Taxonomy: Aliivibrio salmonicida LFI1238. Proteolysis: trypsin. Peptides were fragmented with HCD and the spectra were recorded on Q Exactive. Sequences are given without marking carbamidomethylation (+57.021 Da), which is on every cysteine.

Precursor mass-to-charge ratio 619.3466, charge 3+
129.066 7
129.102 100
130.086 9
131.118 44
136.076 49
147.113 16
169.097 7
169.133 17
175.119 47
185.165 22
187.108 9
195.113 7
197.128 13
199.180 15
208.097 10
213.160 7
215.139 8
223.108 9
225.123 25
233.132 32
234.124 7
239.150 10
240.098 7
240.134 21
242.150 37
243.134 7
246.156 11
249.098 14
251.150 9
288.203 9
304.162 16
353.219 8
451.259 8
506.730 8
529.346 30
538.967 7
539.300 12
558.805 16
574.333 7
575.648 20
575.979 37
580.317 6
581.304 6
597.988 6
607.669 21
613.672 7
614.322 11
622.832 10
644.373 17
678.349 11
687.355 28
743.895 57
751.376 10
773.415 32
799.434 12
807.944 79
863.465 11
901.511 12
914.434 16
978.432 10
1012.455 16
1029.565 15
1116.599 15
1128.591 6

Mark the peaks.
129.066 [int GA], 175.119 [y1], 215.139 [int LE-28], 225.123 [b2-17], 242.150 [b2], 243.134 [int LE], 288.203 [y2], 353.219 [b3-17], 451.259 [y7^2], 529.346 [y4], 538.967 [y14^3], 539.300 [y14^3 iso1], 558.805 [y10^2], 613.672 [p-17^3], 614.322 [y11-17^2], 622.832 [y11^2], 644.373 [y5], 678.349 [y12-18^2], 687.355 [y12^2], 743.895 [y13^2], 773.415 [y6], 799.434 [y14-17^2], 807.944 [y14^2], 863.465 [y15-17^2], 901.511 [y7], 1029.565 [y9], 1116.599 [y10]

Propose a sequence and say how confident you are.
LQKLEQSGAKEDQLLR (prob. 0.99)